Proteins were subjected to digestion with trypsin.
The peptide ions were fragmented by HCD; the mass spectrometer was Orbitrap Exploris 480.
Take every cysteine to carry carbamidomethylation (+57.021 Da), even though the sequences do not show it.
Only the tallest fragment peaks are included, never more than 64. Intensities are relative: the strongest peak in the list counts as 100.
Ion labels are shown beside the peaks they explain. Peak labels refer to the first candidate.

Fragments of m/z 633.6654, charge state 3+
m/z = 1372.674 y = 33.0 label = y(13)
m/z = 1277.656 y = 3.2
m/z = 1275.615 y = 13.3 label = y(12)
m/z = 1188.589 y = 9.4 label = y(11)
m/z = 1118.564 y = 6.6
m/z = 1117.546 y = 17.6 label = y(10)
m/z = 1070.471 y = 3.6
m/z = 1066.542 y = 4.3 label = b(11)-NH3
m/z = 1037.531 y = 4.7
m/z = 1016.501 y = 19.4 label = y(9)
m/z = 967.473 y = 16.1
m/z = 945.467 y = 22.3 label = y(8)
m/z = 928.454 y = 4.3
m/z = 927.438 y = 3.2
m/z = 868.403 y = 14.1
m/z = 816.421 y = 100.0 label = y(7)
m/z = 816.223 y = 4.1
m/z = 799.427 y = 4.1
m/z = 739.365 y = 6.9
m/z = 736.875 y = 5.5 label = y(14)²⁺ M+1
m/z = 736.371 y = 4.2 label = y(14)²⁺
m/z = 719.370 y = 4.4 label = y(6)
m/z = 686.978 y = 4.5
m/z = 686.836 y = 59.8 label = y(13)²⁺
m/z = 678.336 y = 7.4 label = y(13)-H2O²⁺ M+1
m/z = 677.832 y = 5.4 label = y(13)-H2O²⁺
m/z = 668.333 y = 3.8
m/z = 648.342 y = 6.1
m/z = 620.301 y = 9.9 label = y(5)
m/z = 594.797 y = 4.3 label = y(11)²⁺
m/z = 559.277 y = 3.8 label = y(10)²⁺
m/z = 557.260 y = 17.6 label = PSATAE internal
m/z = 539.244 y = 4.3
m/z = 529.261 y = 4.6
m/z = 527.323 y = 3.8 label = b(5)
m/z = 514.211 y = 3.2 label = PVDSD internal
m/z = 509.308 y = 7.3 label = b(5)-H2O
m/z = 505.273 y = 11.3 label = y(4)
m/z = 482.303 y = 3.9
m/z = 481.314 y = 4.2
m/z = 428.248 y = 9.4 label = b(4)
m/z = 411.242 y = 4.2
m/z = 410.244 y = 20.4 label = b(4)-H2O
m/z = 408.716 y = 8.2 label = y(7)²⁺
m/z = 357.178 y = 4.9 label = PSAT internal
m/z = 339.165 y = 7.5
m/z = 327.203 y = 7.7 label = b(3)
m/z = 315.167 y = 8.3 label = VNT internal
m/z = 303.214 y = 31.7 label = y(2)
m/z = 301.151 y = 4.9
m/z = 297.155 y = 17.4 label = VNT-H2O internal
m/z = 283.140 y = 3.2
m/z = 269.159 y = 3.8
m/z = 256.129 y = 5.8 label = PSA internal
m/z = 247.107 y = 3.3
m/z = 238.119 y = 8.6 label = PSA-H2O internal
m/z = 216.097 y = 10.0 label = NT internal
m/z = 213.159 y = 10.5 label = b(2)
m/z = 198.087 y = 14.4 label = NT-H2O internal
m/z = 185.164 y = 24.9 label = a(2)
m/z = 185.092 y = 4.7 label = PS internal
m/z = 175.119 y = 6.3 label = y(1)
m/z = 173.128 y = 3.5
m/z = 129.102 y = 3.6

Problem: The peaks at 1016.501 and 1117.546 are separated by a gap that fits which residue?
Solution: The two peaks differ by 101.045; this matches threonine (T), residue mass 101.048.

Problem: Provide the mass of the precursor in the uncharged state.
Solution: Multiplying (m/z − 1.00728) by 3 gives a neutral mass of 1897.974 Da.

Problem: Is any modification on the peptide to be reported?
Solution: Modifications to report: none.

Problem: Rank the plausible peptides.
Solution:
  LVNTVPSATAEPVDSDKR	0.99

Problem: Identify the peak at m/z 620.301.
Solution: Assignment for m/z 620.301: y(5), i.e. the last 5 residues (DSDKR), charge 1+.